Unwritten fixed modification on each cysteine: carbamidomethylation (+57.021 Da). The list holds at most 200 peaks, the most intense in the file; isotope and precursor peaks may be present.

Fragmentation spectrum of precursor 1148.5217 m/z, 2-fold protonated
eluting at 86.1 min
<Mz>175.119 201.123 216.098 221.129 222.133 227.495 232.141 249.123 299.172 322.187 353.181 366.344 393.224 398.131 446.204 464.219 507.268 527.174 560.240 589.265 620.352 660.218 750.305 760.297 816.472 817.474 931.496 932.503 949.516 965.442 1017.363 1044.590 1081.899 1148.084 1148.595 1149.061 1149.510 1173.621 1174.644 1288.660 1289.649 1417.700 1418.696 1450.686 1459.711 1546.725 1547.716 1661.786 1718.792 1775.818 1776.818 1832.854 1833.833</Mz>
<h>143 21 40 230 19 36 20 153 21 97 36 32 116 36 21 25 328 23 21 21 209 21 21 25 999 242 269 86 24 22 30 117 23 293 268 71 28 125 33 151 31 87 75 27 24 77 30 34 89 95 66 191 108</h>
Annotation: y(1) = 175.119, SQ internal = 216.098, a(2) = 221.129, a(2) isotope = 222.133, b(2) = 249.123, INA internal = 299.172, y(2) = 322.187, y(3) = 393.224, b(4)-H2O = 446.204, b(4) = 464.219, y(4) = 507.268, b(6)-H2O = 560.240, y(5) = 620.352, b(8) = 750.305, y(7) = 816.472, y(7) isotope = 817.474, y(8) = 931.496, y(8) isotope = 932.503, y(9) = 1044.590, y(10) = 1173.621, y(11) = 1288.660, y(12) = 1417.700, y(12) isotope = 1418.696, y(13) = 1546.725, y(13) isotope = 1547.716, y(14) = 1661.786, y(15) = 1718.792, y(16) = 1775.818, y(16) isotope = 1776.818, y(17) = 1832.854
Leading candidate: TFSQGGGDEEDELDPVINAFR (secure)
PTMs: none
Elemental formula: C98H146N26O38
Calculated monoisotopic mass: 2295.0291 Da
Mass error: -0.1 ppm
Explained intensity: 77%
Cleavages seen: 17 of 20
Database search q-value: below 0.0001
From protein: N-succinylornithine carbamoyltransferase (argF, Q1D265)
Taxon: Myxococcus xanthus
Measured neutral mass: 2295.029 Da

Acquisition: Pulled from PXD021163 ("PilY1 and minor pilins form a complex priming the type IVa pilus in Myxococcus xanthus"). This one is from Myxococcus xanthus DK 1622. Experimental condition: strain: DK1622 derivative. The proteins underwent trypsin digestion. Instrument for these spectra: Q Exactive.